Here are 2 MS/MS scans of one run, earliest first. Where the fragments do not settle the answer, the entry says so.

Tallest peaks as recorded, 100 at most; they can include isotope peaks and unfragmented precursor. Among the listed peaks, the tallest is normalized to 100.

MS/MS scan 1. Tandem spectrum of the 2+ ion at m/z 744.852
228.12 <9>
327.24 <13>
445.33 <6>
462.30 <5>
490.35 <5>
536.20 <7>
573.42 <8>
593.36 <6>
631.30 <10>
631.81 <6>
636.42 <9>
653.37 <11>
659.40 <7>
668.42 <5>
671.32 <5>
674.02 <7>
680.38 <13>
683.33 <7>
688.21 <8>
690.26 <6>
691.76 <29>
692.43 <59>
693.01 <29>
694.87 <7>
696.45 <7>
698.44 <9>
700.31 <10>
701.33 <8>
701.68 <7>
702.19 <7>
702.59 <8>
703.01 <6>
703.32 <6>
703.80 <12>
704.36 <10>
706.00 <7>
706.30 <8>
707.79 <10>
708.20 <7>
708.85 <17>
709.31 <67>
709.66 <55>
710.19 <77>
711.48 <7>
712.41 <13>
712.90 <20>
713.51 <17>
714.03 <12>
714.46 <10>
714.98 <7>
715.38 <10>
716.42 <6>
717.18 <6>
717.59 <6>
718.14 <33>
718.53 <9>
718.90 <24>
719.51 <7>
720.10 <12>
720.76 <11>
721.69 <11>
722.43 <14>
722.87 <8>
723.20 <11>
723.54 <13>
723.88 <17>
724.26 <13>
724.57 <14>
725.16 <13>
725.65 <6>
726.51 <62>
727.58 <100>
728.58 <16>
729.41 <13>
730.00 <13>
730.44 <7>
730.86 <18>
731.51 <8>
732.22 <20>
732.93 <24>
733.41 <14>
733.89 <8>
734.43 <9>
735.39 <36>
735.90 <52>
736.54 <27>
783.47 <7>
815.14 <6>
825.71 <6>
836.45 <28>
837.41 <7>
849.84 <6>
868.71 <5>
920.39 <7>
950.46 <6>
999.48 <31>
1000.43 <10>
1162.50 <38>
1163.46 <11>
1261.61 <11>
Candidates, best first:
1) INVYYNE(+57.02)SSSQK: very low
What each peak is: [(735.90, "p-H2O(2+)"), (1162.50, "y(9)"), (999.48, "y(8)"), (836.45, "y(7)"), (722.43, "y(6)"), (327.24, "b(3)"), (653.37, "b(5)"), (1261.61, "y(10)"), (1163.46, "y(9) 13C"), (1000.43, "y(8) 13C"), (631.30, "y(10)(2+)"), (704.36, "y(6)-H2O"), (636.42, "b(5)-NH3"), (228.12, "b(2)"), (837.41, "y(7) 13C"), (536.20, "y(5)"), (490.35, "b(4)"), (462.30, "a(4)")]

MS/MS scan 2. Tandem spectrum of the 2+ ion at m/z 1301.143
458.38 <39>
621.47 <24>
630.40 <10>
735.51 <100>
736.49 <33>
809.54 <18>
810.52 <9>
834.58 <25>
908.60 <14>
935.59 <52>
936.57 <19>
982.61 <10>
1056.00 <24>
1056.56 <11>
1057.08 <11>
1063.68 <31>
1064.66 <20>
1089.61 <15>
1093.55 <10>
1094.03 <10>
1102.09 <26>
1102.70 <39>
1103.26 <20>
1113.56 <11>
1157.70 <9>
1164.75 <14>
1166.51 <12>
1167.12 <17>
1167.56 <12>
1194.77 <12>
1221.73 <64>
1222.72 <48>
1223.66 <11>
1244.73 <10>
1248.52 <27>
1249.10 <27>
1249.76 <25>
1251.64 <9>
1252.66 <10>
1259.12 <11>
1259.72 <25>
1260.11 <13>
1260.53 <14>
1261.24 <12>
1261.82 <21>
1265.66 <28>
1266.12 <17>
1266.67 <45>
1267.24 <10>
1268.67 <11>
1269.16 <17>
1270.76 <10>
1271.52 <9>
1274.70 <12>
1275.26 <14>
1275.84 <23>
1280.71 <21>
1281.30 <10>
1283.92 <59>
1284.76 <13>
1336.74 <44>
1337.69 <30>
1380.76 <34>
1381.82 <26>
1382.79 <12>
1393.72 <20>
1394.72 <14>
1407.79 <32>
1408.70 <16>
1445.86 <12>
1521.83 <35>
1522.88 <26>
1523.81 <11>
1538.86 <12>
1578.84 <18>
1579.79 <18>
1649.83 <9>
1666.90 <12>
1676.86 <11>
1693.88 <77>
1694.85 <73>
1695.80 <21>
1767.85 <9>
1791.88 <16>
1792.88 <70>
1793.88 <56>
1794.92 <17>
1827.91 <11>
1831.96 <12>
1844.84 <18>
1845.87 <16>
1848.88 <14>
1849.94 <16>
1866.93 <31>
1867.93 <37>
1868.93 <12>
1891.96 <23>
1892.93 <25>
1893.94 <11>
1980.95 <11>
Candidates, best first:
1) GLVEPVDVVD(+57.02)NADGTQTVNYVPSR: medium
What each peak is: [(735.51, "y(6)"), (1693.88, "y(15)"), (1694.85, "y(15) 13C"), (1792.88, "y(16)"), (1221.73, "y(11)"), (1793.88, "y(16) 13C"), (935.59, "y(8)"), (1222.72, "y(11) 13C"), (1336.74, "y(12)"), (458.38, "y(4)"), (1867.93, "b(18) 13C"), (1521.83, "y(14)"), (1380.76, "b(13)"), (736.49, "y(6) 13C"), (1407.79, "y(13)"), (1063.68, "y(9)"), (1866.93, "b(18)"), (1337.69, "y(12) 13C"), (1265.66, "b(12)"), (1102.09, "y(20)(2+)"), (1381.82, "b(13) 13C"), (1522.88, "y(14) 13C"), (834.58, "y(7)"), (1892.93, "y(17) 13C"), (621.47, "y(5)"), (1891.96, "y(17)"), (1064.66, "y(9) 13C"), (936.57, "y(8) 13C"), (809.54, "b(8)"), (1408.70, "y(13) 13C"), (1164.75, "y(10)"), (908.60, "b(9)"), (1666.90, "b(16)"), (1538.86, "b(15)"), (1194.77, "b(11)"), (1676.86, "y(15)-NH3"), (1980.95, "b(19)"), (1767.85, "b(17)"), (810.52, "b(8) 13C"), (1649.83, "b(16)-NH3")]

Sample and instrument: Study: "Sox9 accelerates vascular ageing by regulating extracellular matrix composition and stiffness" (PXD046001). Sampled organism(s): Homo sapiens. The study asks how Sox9 and cellular senescence shape the composition of the extracellular matrix made by human vascular smooth muscle cells. Decellularized matrix from young primary cells (control or Sox9 overexpression) and from replicatively senescent cells was analysed by label-free proteomics, with two donor isolates per group. Conditions of this sample: strain: primary aortic vascular smooth muscle cells; material: decellularized extracellular matrix; genotype: Sox9 overexpression; treatment: EGFP-CMV-Sox9 adenovirus; cell state: young (early passage). enzyme=trypsin. MS used: Orbitrap Fusion Lumos. Expect fragment mass errors of up to 0.5 m/z.